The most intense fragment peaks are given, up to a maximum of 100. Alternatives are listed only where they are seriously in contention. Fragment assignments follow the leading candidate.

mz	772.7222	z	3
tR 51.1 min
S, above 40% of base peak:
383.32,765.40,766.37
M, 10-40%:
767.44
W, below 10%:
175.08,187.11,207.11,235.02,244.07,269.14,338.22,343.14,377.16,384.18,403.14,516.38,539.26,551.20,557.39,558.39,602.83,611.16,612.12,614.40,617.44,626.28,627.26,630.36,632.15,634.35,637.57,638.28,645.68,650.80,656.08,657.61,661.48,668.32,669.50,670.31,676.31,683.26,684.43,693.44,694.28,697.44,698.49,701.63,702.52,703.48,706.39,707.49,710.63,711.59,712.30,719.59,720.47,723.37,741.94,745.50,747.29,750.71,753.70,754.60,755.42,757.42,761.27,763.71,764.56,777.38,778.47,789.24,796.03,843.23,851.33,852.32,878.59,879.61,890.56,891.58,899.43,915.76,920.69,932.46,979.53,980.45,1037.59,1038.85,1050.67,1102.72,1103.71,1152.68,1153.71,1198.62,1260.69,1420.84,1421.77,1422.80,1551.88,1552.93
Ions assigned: y1 +R 175.08 | y2 +Y 338.22 | y6 668.32 | y7 +P 765.40 | y7(2+) 383.32 | y8 +I 878.59 | y9 +T 979.53 | y10 +A 1050.67 | b2 +KD 244.07 | b3 +V 343.14 | b5 +TI 557.39 | b6 +Y 720.47 | b7 +G 777.38 | b8 +L 890.56 | b9 +F 1037.59 | b10 +D 1152.68 | b12(2+) +NA 669.50 | b14 +TI 1551.88 | b6-H2O 702.52 | b13-H2O 1420.84 | b13-NH3 1421.77 | b5+i 558.39 | y7+i 766.37 | b7+i 778.47 | b8+i 891.58 | y9+i 980.45 | b13-NH3+i 1422.80
Best candidate: KDVTIYGLFDNATIPGGSEYR
ID confidence: secure, 99%
Share of listed intensity explained: 55%
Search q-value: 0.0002
Source protein: Uncharacterized protein (Ccel_0297, B8I5A4)
Residues: 69-89
Taxon: Ruminiclostridium cellulolyticum
Measured neutral mass: 2315.145 Da

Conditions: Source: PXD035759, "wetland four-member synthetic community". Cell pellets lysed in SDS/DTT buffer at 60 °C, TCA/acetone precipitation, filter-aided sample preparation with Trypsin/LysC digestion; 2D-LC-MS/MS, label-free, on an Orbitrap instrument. Sample details: organism: Ruminiclostridium cellulolyticum + Desulfovibrio vulgaris + Methanospirillum hungatei + Methanosaeta concilii; strain: H10 + Hildenborough + JF-1 + GP6; material: cells (quad-culture cell pellet); medium: modified VM medium with 10 g/L cellulose. The enzyme used for digestion was trypsin. The peptide ions were fragmented by HCD; the mass spectrometer was LTQ Orbitrap Elite. Low-resolution MS/MS; allow 0.5 m/z on fragment masses.